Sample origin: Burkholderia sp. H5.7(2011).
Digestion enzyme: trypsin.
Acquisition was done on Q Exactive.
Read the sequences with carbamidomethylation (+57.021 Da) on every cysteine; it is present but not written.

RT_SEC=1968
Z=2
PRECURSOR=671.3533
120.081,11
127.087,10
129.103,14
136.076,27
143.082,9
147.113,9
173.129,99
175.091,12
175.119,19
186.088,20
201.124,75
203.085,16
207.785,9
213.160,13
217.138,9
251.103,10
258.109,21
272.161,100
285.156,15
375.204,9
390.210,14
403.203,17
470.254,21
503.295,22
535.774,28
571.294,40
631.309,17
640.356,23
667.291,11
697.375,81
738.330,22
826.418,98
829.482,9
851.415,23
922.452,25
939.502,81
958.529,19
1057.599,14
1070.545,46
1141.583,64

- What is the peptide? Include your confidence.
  {"SIAMLEGHLNTR": 0.99}

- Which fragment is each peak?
  173.129 (a2) | 175.091 (int AM-CO) | 175.119 (y1) | 201.124 (b2) | 203.085 (int AM) | 272.161 (b3) | 375.204 (a4) | 390.210 (y3) | 403.203 (b4) | 470.254 (y8^2+) | 503.295 (y4) | 535.774 (y9^2+) | 571.294 (y10^2+) | 640.356 (y5) | 697.375 (y6) | 826.418 (y7) | 939.502 (y8) | 1070.545 (y9) | 1141.583 (y10)

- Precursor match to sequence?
  By calculation the m/z is 671.3508, which means an error of +3.7 ppm.

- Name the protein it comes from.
  Bacterial regulatory helix-turn-helix, lysR family protein (DM43_2650, A0AA89CH79, Burkholderia cepacia), residues 36 to 47 (shared; other genes: 13).

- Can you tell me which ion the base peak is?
  The annotation at m/z 272.161 is b3, which stands for the first 3 residues (SIA), charge 1+.